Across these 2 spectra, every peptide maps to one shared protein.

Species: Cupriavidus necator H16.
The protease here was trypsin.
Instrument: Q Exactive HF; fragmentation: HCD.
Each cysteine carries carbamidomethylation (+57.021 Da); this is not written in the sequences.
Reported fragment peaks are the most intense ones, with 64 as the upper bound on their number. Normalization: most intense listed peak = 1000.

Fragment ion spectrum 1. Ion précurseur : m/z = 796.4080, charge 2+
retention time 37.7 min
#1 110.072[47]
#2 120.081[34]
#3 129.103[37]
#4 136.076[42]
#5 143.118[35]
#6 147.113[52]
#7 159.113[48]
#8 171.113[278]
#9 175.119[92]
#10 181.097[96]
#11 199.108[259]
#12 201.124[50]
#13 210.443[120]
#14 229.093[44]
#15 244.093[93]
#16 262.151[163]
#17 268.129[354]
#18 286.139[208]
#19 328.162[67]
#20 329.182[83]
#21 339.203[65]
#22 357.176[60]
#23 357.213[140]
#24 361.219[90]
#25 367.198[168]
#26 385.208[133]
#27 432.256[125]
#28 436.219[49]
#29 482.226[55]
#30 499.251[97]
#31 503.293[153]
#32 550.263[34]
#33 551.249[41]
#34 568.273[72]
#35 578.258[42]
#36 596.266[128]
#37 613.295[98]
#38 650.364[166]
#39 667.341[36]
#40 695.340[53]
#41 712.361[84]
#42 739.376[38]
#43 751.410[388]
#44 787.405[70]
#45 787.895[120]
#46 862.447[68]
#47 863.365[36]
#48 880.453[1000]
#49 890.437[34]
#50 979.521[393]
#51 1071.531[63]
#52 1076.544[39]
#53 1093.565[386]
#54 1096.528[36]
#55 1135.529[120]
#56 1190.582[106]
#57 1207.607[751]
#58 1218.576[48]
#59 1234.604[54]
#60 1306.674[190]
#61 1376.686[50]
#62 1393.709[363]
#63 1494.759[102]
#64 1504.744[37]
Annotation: 880.453 y8, 1207.607 y11, 979.521 y9, 751.410 y7, 1093.565 y10, 1393.709 y13, 268.129 b3-H2O, 171.113 a2, 199.108 b2, 286.139 b3, 1306.674 y12, 367.198 b4-H2O, 650.364 y6, 262.151 y2, 503.293 y5, 357.213 a4, 385.208 b4, 596.266 b6-NH3, 432.256 y4, 787.895 p-NH3^2+, 1190.582 y11-NH3, 1494.759 y14, 613.295 b6, 499.251 b5, 181.097 b2-H2O, 175.119 y1, 361.219 y3, 712.361 b7, 329.182 internal AAVS, 787.405 p-H2O^2+, 862.447 y8-H2O, 328.162 internal VNN, 482.226 b5-NH3, 695.340 b7-NH3, 1376.686 y13-NH3, 229.093 internal NN, 1076.544 y10-NH3, 120.081 Imm-F
ID: PTSVNNVETFAAVSR, probability 0.99

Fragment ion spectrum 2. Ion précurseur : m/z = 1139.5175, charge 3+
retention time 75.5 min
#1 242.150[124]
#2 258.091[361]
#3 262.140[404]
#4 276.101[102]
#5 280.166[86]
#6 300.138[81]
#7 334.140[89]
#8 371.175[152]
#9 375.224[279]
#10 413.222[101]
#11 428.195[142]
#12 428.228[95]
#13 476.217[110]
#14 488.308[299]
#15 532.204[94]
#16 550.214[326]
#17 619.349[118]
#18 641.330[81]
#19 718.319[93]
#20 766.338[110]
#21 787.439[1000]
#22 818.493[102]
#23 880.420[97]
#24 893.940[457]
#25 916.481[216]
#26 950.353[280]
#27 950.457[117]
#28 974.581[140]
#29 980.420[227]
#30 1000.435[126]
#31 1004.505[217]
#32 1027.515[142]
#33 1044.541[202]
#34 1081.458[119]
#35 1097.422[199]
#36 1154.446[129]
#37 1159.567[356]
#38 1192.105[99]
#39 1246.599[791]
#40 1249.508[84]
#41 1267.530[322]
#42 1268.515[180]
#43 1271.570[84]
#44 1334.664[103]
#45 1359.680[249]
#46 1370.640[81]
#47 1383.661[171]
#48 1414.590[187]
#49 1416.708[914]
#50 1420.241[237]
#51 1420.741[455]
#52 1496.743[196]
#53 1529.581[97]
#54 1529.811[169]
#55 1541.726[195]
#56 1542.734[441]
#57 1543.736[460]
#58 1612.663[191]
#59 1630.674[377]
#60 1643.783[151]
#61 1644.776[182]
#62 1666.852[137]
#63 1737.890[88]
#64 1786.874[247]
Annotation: 787.439 y7, 1416.708 y13, 1246.599 y11, 893.940 y16^2+, 262.140 y2, 1630.674 b15, 258.091 internal PC, 1159.567 y10, 550.214 b5, 1267.530 b12, 488.308 y4, 950.353 b9, 375.224 y3, 1359.680 y12, 1786.874 y16, 916.481 y8, 1044.541 y9, 1097.422 b10, 1612.663 b15-H2O, 1414.590 b13, 371.175 internal PCI, 1027.515 y9-NH3, 428.195 internal PCIG, 1154.446 b11, 619.349 y5, 413.222 internal PAML, 532.204 b5-H2O, 334.140 b3, 641.330 internal PAMLID, 300.138 internal PAM
ID: FGETDPN[Deamidated]GMFGLFDTPCIGLSDQEPAMLIDK, probability 0.95

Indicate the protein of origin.
NAD-reducing hydrogenase HoxS subunit alpha (hoxF, P22317).

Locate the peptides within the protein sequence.
FGETDPNGMFGLFDTPCIGLSDQEPAMLIDK (100-130), PTSVNNVETFAAVSR (371-385).

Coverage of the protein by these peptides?
Of the 602 residues in the protein, the peptides cover 46, or 8%.